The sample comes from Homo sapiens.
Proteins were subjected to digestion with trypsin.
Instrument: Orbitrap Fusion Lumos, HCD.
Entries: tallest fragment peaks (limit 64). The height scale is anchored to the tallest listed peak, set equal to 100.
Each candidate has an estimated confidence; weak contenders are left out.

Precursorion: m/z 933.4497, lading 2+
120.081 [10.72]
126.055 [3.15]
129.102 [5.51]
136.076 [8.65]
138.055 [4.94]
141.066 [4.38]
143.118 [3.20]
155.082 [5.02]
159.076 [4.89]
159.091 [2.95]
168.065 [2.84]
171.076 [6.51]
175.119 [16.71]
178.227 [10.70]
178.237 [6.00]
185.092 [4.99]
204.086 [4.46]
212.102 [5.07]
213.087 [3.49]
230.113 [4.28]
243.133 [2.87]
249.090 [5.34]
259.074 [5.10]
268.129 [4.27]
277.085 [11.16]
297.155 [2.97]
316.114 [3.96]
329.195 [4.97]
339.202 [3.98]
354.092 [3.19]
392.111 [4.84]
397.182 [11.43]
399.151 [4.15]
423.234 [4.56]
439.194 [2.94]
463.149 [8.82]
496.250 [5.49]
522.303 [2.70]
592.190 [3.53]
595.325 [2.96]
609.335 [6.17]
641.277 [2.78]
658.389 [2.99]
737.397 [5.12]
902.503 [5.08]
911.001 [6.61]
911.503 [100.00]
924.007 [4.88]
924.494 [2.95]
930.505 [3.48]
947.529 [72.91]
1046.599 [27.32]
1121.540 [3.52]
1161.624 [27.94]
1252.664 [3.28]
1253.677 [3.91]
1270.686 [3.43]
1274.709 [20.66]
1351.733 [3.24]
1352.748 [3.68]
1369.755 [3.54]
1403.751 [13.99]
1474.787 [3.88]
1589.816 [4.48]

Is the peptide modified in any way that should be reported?
Yes, specifically oxidation on M1 and deamidation on N3.

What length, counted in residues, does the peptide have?
The peptide has 16 residues.

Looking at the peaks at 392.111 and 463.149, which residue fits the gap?
Gap of 71.038 observed, consistent with residue mass 71.037 for alanine (A).

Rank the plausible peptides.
{"M[+15.9949]EN[+0.9840]AELDVPIQSVFTR": "99%"}

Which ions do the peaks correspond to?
[(120.081, "immonium F"), (175.119, "y1"), (213.087, "b2-CH4SO"), (243.133, "internal-EL"), (249.090, "a2"), (259.074, "b2-H2O"), (277.085, "b2"), (316.114, "internal-EN[+0.9840]A"), (339.202, "internal-PIQ"), (392.111, "b3"), (399.151, "b4-CH4SO"), (423.234, "y3"), (463.149, "b4"), (522.303, "y4"), (592.190, "b5"), (609.335, "y5"), (641.277, "b6-CH4SO"), (737.397, "y6"), (930.505, "y8-NH3"), (947.529, "y8"), (1046.599, "y9"), (1161.624, "y10"), (1274.709, "y11"), (1403.751, "y12"), (1474.787, "y13"), (1589.816, "y14")]